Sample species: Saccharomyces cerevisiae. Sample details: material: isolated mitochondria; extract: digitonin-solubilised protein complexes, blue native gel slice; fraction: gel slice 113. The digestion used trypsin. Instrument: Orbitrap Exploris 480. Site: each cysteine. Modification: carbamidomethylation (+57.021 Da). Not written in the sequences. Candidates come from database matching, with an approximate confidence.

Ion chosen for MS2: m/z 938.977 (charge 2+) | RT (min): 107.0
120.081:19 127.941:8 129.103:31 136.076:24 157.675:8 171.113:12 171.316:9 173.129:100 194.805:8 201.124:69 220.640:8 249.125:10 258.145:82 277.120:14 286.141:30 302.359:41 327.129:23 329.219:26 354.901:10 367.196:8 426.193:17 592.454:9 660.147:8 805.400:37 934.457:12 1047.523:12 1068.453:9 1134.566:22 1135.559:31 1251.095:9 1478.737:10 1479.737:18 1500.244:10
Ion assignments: 805.40 y6+; 934.46 y7+ +E; 1047.52 y8+ +L; 1134.57 y9+ +S; 1478.74 y13+; 171.11 b2+ +GL; 286.14 b3+ +D; 258.15 a3+; 120.08 imm(F)
Candidate sequences:
1) GLDIGSSLSLEPFWAER - 90%
Modified residues: none
Calculated monoisotopic mass: 1875.9367 Da
Explained intensity: 32%
Bond coverage: 7 of 16
Protein match: Ubiquinone biosynthesis monooxygenase COQ6, mitochondrial (COQ6, P53318)
Protein positions: 408-424
Observed mass: 1875.939 Da